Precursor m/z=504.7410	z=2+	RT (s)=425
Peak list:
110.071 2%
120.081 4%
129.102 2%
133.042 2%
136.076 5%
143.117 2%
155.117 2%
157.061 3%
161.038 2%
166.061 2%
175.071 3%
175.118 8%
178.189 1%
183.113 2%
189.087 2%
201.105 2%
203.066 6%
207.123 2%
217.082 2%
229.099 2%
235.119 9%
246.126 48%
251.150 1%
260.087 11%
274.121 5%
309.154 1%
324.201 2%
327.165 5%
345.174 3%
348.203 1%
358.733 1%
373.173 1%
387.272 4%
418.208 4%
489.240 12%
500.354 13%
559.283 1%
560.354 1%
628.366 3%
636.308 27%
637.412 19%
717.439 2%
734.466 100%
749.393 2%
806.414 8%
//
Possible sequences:
- SDGLFAQDR	99%
Precursor error: +0.2 ppm
Backbone bonds with an ion: 6 of 8
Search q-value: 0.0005
Precursor neutral mass: 1007.467 Da
Order taken from the database: S1-D2, Q7-D8
Assigned peaks: 120.08 (immonium F), 175.07 (a2), 175.12 (y1), 203.07 (b2), 260.09 (b3), 345.17 (a4), 373.17 (b4), 418.21 (y3), 489.24 (y4), 636.31 (y5), 749.39 (y6), 806.41 (y7)
Looks chimeric with: C(cam)IPHIIVR, 2+, precursor 504.29. Ions: 274.12 (b2), 387.27 (y3), 500.35 (y4), 637.41 (y5), 734.47 (y6)

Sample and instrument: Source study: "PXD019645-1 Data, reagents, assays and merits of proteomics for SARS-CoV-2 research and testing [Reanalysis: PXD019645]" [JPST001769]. The peptides result from digestion with trypsin. Instrument for these spectra: Orbitrap Fusion Lumos.